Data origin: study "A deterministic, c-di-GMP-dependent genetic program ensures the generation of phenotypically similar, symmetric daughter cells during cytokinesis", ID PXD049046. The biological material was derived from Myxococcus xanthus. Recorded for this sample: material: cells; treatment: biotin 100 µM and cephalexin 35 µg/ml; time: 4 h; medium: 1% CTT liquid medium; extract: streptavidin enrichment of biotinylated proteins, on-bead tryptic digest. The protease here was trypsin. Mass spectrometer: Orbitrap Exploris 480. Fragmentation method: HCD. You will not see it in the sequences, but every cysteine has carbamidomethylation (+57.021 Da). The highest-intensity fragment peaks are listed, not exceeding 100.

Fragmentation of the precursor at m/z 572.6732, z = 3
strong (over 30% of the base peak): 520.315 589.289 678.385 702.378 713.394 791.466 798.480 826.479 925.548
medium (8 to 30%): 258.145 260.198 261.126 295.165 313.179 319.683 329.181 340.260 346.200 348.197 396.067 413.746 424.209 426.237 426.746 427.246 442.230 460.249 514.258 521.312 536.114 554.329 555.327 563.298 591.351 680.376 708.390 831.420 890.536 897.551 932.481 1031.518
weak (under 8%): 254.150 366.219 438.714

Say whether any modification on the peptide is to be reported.
None.

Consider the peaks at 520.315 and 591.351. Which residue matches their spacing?
It works out to 71.036, which fits alanine (A) (residue mass 71.037).

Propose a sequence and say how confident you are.
RVEGLTGLVLSAPYLK - very strong

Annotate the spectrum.
mz,ion
260.198,y2
261.126,int PY
319.683,b6-H2O^2+
329.181,int GLTG
348.197,b7-H2O^2+
413.746,b8^2+
520.315,y4
554.329,b11-H2O^2+
555.327,b5
591.351,y5
678.385,y6
713.394,b7
791.466,y7
798.480,a8
826.479,b8
890.536,y8
897.551,a9
925.548,b9

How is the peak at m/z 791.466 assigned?
Peak at m/z 791.466, assigned y7: the last 7 residues (LSAPYLK), charge 1+.